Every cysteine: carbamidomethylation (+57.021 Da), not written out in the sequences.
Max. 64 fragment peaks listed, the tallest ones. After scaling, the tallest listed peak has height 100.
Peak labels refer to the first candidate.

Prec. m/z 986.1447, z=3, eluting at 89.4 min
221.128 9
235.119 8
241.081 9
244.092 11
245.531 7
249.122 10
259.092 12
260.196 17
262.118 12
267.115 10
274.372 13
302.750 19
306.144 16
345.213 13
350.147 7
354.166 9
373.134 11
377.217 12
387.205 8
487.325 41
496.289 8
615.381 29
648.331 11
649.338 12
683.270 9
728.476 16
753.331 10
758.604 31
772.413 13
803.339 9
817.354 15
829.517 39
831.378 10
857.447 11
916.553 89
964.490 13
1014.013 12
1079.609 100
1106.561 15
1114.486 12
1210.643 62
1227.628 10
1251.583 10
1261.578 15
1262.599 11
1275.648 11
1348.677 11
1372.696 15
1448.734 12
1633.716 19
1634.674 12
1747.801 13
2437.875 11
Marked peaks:
internal HP	235.119
internal EE-H2O	241.081
internal NE	244.092
internal EE	259.092
y2	260.196
internal FN	262.118
internal DHP	350.147
internal NEE	373.134
y4	487.325
y5	615.381
y6	728.476
b14++	817.354
y7	829.517
b7	831.378
y8	916.553
y9	1079.609
b10	1114.486
y10	1210.643
b11	1261.578
b14	1633.716
Best hit: GLFNFDHPDAFNEELMYSTLQNILK (0.99)
Modifications: none
Monoisotopic mass: 2955.4113 Da
Precursor error: +0.3 ppm
Share of listed intensity explained: 58%
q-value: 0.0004
Source protein: Uridine-cytidine kinase (Uck, Q9VC99)
Organism: Drosophila melanogaster
Observed mass: 2955.412 Da
Order not shown by the fragments: G1-H7, P8-A10, N12-E14, N22-I23, L24-K25

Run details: Sample origin: Drosophila melanogaster. The sample: material: flight muscle. Protein digestion was performed with trypsin. Instrument = Q Exactive HF; fragmentation = HCD.